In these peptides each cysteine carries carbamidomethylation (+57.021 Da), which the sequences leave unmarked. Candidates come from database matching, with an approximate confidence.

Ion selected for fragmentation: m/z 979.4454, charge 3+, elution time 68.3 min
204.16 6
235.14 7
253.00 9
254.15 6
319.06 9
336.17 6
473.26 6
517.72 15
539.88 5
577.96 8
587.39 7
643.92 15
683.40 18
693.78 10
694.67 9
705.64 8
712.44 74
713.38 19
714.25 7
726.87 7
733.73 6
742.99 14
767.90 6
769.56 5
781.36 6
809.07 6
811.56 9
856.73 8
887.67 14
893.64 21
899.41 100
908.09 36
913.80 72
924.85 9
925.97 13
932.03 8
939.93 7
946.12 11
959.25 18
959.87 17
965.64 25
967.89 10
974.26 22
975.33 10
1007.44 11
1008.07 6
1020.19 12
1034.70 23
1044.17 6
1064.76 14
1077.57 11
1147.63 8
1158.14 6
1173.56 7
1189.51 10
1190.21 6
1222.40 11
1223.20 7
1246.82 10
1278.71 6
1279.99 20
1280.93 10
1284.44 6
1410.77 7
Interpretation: not identified

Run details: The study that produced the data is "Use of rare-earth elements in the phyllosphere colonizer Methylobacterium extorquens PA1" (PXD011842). Derived from Methylorubrum extorquens PA1. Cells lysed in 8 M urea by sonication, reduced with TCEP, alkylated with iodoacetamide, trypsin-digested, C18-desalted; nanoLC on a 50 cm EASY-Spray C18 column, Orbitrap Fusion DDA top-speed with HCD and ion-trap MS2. Proteins were cut into peptides with trypsin. Fragmentation by HCD; spectra measured on Orbitrap Fusion. Expect fragment mass errors of up to 0.5 m/z.